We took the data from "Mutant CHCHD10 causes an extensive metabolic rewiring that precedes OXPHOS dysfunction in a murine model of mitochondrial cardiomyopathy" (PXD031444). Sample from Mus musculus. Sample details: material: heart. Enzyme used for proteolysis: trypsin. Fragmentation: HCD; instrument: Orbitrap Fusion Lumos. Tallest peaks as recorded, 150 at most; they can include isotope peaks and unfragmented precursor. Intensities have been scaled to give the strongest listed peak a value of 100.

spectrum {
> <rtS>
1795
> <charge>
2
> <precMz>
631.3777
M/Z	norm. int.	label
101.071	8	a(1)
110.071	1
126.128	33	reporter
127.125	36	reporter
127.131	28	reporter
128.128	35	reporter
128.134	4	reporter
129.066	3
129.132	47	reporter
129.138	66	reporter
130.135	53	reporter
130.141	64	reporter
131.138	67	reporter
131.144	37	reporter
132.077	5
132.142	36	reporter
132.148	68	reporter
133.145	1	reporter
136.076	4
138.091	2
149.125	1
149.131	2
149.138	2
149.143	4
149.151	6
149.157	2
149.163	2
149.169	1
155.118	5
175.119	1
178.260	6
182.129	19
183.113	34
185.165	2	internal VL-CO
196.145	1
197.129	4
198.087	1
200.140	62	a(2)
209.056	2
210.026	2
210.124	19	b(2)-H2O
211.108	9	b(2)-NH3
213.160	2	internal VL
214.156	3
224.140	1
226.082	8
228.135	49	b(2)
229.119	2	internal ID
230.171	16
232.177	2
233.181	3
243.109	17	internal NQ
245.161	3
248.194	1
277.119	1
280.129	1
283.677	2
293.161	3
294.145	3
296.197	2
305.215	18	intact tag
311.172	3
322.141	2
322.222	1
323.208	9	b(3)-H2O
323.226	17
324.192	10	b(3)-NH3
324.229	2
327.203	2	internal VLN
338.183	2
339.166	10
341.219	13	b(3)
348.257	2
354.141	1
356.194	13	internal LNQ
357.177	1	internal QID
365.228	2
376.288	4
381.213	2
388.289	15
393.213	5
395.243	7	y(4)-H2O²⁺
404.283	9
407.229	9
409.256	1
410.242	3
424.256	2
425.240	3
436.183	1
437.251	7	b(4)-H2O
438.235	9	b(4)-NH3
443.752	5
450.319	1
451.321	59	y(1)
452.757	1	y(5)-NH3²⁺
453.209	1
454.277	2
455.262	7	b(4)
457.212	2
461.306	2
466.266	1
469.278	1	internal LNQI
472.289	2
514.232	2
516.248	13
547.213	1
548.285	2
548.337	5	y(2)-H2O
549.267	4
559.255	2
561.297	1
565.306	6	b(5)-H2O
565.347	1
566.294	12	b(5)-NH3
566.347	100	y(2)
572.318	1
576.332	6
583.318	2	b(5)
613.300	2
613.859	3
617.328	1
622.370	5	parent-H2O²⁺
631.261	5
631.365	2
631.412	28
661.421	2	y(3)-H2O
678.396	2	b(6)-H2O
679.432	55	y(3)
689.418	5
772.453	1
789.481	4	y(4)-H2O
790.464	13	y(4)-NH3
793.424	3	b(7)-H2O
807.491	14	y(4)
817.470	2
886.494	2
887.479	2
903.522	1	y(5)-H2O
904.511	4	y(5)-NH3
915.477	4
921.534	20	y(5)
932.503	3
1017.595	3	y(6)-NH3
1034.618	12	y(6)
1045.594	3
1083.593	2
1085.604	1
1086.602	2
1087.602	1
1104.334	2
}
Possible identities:
#1 QVLNQIDK[TMTpro] | 99%
Modified residues: a TMTpro tag on K8
Share of listed intensity explained: 76%
Backbone bonds with an ion: 6 of 7
From protein: Alpha-2-HS-glycoprotein (Ahsg, P29699)
Protein positions: 58-65
Protein's organism: Mus musculus